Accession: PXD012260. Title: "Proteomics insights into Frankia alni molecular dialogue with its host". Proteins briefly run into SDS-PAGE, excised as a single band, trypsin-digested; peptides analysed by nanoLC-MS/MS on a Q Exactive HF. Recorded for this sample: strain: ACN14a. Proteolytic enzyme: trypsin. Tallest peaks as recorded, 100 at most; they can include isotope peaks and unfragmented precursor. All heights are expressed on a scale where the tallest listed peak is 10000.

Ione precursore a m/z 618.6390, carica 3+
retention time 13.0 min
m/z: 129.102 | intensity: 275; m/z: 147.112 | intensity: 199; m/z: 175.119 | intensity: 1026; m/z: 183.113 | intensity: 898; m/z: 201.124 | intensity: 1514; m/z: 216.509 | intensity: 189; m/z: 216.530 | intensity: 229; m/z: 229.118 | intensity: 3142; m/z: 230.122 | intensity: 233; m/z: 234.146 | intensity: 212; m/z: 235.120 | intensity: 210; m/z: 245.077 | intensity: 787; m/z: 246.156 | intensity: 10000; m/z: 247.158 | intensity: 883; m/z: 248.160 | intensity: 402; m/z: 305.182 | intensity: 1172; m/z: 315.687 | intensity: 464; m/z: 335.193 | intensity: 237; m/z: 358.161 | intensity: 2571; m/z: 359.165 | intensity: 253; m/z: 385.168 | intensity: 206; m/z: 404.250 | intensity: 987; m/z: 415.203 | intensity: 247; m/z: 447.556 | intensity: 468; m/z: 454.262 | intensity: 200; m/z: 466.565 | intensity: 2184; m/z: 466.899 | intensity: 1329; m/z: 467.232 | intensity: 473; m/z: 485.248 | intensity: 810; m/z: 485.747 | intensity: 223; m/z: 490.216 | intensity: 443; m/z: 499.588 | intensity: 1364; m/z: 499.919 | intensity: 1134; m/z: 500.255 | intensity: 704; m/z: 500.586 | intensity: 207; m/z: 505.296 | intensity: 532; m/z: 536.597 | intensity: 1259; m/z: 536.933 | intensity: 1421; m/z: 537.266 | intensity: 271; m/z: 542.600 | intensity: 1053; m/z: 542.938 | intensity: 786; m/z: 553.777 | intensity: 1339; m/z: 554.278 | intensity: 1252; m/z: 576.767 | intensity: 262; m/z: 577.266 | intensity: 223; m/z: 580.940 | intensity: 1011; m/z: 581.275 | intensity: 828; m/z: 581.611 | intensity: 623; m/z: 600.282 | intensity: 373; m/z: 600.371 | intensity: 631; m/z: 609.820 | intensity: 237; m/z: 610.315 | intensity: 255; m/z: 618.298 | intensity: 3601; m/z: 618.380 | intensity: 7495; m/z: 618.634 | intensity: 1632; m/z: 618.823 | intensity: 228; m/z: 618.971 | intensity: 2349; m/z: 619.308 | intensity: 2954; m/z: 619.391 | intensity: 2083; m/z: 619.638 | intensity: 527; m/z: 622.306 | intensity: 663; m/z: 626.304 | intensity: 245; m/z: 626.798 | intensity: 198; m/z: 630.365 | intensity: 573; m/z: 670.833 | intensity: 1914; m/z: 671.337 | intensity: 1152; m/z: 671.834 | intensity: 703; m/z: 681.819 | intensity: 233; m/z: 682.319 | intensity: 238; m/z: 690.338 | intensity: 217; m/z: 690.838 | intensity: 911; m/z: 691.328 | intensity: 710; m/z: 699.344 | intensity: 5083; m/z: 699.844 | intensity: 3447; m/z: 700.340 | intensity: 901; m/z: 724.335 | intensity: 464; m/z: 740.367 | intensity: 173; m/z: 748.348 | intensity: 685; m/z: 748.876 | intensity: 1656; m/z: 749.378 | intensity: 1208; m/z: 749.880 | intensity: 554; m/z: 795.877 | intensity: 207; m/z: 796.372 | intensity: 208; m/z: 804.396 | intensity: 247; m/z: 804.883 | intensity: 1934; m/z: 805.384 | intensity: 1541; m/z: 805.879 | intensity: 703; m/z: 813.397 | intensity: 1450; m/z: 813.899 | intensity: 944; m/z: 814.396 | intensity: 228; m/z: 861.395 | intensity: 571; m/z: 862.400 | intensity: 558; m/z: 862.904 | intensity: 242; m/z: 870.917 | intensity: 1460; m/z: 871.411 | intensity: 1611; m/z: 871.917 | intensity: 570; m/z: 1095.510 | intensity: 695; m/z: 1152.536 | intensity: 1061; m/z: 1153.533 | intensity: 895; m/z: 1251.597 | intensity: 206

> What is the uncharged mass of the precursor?
Neutral mass: 1852.895 Da; formula: (m/z − 1.00728) × 3.

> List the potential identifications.
1) LDEVGPHHSHDRLDAR, high

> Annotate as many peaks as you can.
175.119 y1; 201.124 a2; 229.118 b2; 230.122 b2 isotope; 235.120 int. PH; 245.077 int. DE; 246.156 y2; 247.158 y2 isotope; 315.687 y5++; 358.161 b3; 359.165 b3 isotope; 485.248 y8++; 485.747 y8++ isotope; 499.588 y13+++; 499.919 y13+++ isotope; 500.255 y13+++ 2nd isotope; 500.586 y13+++ 3rd isotope; 542.600 y14+++; 542.938 y14+++ isotope; 553.777 y9++; 554.278 y9++ isotope; 580.940 y15+++; 581.275 y15+++ isotope; 581.611 y15+++ 2nd isotope; 618.634 prec+++; 618.971 prec+++ isotope; 619.308 prec+++ 2nd isotope; 619.638 prec+++ 3rd isotope; 622.306 y10++; 630.365 y5; 670.833 y11++; 671.337 y11++ isotope; 671.834 y11++ 2nd isotope; 681.819 b12-H2O++; 682.319 b12-NH3++; 690.338 y12-H2O++; 690.838 y12-NH3++; 699.344 y12++; 699.844 y12++ isotope; 700.340 y12++ 2nd isotope; 740.367 y13-NH3++; 748.876 y13++; 749.378 y13++ isotope; 749.880 y13++ 2nd isotope; 795.877 b14-H2O++; 796.372 b14-H2O++ isotope; 804.396 y14-H2O++; 804.883 b14++; 805.384 b14++ isotope; 805.879 b14++ 2nd isotope; 813.397 y14++; 813.899 y14++ isotope; 814.396 y14++ 2nd isotope; 870.917 y15++; 871.411 y15++ isotope; 871.917 y15++ 2nd isotope